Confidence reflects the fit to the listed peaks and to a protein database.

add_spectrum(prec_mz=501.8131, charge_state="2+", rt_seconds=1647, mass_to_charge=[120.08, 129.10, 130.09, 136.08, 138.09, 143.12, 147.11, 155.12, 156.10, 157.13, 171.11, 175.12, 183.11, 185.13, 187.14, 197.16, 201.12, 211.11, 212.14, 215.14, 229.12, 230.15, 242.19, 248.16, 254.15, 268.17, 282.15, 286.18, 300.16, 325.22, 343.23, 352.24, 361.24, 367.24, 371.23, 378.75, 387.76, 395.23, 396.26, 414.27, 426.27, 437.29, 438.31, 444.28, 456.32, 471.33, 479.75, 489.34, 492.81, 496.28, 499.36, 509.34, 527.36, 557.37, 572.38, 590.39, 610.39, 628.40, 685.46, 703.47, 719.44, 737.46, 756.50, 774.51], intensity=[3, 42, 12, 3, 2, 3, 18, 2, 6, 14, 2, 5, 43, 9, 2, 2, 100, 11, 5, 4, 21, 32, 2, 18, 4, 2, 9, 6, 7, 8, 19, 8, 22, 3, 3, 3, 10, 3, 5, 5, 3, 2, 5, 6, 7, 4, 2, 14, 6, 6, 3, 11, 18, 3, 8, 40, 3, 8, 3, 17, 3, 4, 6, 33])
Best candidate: EVALTKLTK
Reliability: 99%
Modified residues: none | Calculated monoisotopic mass: 1001.6121 Da | Error: -0.4 ppm | Precursor neutral mass: 1001.612 Da | Stretches of unproven order: none
Peaks accounted for: a2 (201.12); y1-H2O (129.10); y5 (590.39); y7 (774.51); y2-H2O (230.15); y3 (361.24); b2 (229.12); y3-H2O (343.23); y1 (147.11); y2 (248.16); y6 (703.47); y4 (489.34); internal-AL-CO (157.13); y1-NH3 (130.09); b2-H2O (211.11); y7^2+ (387.76); internal-AL (185.13); b3-H2O (282.15); y6^2+ (352.24); y5-H2O (572.38); b3 (300.16); internal-LTKL (456.32); internal-ALT (286.18); internal-TKLT (444.28); b5-H2O (496.28); y7-H2O (756.50); parent-H2O^2+ (492.81); internal-ALTK (414.27); internal-LT (215.14); y4-H2O (471.33); b7-H2O (737.46); y7-H2O^2+ (378.75); y6-H2O (685.46); internal-VA-CO (143.12); b4-H2O (395.23); internal-LT-CO (187.14); internal-VA (171.11); internal-KL (242.19); internal-ALT-H2O (268.17); y8^2+ (437.29)

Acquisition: Recorded for this sample: run type: standard. Fragmentation used: HCD. The sample consists of synthetic peptides.